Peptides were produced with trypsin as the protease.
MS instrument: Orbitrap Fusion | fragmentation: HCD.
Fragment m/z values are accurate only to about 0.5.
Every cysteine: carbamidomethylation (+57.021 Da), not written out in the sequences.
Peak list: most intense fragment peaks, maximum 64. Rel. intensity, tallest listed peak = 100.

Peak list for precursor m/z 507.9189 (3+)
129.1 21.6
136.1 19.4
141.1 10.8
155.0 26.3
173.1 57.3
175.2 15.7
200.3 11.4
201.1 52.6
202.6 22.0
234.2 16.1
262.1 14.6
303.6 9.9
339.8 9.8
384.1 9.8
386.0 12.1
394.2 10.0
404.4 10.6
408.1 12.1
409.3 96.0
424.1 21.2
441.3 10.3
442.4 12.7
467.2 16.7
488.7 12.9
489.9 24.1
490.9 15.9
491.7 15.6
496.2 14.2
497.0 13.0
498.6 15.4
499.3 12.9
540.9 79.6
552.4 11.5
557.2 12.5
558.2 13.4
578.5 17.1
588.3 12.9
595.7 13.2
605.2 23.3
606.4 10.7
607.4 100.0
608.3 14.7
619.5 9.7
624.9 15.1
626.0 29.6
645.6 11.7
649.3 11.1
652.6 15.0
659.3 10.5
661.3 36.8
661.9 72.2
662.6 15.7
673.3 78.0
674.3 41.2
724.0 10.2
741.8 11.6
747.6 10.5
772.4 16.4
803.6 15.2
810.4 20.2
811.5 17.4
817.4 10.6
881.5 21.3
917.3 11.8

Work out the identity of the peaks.
175.2 → y1 +R
262.1 → y2 +S
673.3 → y6
810.4 → y7 +H
881.5 → y8 +A
540.9 → y10^2+ +AQ
626.0 → y12^2+ +GL
661.3 → y13^2+ +A
201.1 → b2 +AE
442.4 → b5 +AGL
173.1 → a2
441.3 → y8^2+ or y13^3+

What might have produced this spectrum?
AEAGLAQAHPGQESR
Est. probability: 0.99

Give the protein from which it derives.
Glucose-6-phosphate 1-dehydrogenase (zwf, A0AAX3WJQ7), residues 117 to 131.